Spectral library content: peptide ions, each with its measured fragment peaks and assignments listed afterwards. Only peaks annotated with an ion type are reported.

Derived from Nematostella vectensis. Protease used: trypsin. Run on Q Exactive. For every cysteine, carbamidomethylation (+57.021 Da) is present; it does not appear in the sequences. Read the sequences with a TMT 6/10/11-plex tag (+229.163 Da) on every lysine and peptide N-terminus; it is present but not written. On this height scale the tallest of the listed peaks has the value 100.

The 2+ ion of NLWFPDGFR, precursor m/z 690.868
112.09 = 6 [immonium R-NH3]
120.08 = 27 [immonium F]
157.11 = 2 [y1-H2O]
158.09 = 16 [y1-NH3]
175.12 = 45 [y1]
177.10 = 8 [GF-CO internal]
185.09 = 2 [PD-CO internal]
205.10 = 6 [GF internal]
213.09 = 7 [PD internal]
230.17 = 41 [whole tag]
270.11 = 7 [PDG internal]
300.17 = 2 [LW internal]
305.16 = 4 [y2-NH3]
316.22 = 9 [a1]
344.21 = 42 [b1]
362.18 = 5 [y3-NH3]
379.21 = 100 [y3]
417.18 = 2 [FPDG internal]
429.30 = 15 [a2]
457.30 = 32 [b2]
477.21 = 3 [y4-NH3]
574.26 = 10 [y5-NH3]
591.29 = 8 [y5]
615.38 = 7 [a3]
643.37 = 26 [b3]
721.33 = 2 [y6-NH3]
738.35 = 4 [y6]
762.45 = 5 [a4]
790.44 = 15 [b4]
924.43 = 3 [y7]
1002.52 = 7 [b6]
1037.52 = 2 [y8]
Match confidence: firm, 99%

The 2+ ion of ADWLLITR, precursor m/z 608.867
112.09 = 11 [immonium R-NH3]
157.11 = 4 [y1-H2O]
158.09 = 17 [y1-NH3]
175.12 = 96 [y1]
199.18 = 4 [LL-CO internal]
215.14 = 8 [IT internal]
227.17 = 4 [LL internal]
230.17 = 70 [whole tag]
259.14 = 31 [y2-NH3]
273.21 = 13 [a1]
276.17 = 10 [y2]
300.17 = 8 [WL internal]
301.21 = 14 [b1]
302.11 = 5 [DW internal]
372.22 = 10 [y3-NH3]
389.25 = 9 [y3]
413.25 = 6 [WLL internal]
415.20 = 7 [DWL internal]
416.23 = 71 [b2]
502.33 = 9 [y4]
574.32 = 5 [a3]
599.86 = 10 [parent-H2O++]
602.31 = 46 [b3]
615.42 = 9 [y5]
687.40 = 10 [a4]
715.40 = 99 [b4]
800.48 = 9 [a5]
801.50 = 83 [y6]
828.48 = 100 [b5]
916.52 = 19 [y7]
941.56 = 18 [b6]
Match confidence: firm, 99%

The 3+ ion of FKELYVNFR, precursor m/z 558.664
102.05 = 14 [immonium E]
112.09 = 8 [immonium R-NH3]
120.08 = 40 [immonium F]
136.08 = 27 [immonium Y]
158.09 = 12 [y1-NH3]
175.12 = 43 [y1]
230.17 = 100 [whole tag]
305.16 = 7 [y2-NH3]
377.24 = 6 [b1]
419.20 = 7 [y3-NH3]
649.37 = 7 [y8++]
698.36 = 10 [y5]
811.44 = 7 [y6]
863.53 = 20 [b3]
976.62 = 26 [b4]
1139.68 = 42 [b5]
1238.75 = 24 [b6]
1352.79 = 22 [b7]
Match confidence: firm, 99%